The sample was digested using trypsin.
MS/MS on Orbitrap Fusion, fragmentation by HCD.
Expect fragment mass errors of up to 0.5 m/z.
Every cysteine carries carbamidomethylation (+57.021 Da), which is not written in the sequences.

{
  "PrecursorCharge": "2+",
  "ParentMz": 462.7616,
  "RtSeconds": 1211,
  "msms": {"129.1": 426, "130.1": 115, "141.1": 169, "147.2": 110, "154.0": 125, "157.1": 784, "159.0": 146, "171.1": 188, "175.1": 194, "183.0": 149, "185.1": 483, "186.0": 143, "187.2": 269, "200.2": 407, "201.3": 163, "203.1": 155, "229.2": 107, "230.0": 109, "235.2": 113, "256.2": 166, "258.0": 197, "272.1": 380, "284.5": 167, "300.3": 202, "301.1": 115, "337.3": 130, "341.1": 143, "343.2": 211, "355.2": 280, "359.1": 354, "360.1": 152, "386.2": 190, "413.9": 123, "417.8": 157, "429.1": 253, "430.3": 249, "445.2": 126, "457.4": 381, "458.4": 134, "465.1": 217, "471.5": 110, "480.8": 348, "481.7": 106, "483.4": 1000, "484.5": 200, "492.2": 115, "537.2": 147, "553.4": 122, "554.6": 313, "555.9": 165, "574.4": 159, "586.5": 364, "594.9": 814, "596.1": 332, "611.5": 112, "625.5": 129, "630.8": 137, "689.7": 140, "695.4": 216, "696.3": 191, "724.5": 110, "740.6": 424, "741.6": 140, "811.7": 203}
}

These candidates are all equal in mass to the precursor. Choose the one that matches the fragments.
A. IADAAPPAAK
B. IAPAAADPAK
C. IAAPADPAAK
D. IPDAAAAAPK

Answer: A
Counting the matched b and y ions gives 9 for A, 5 for B, 6 for C and 6 for D.

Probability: 0.99
Ion assignments:
y1: 147.2
a2: 157.1
b2: 185.1
y2-H2O: 200.2
a3: 272.1
b3: 300.3
y4: 386.2
y5: 483.4
y5 isotope: 484.5
y6: 554.6
y7: 625.5
y8: 740.6
y8 isotope: 741.6
y9: 811.7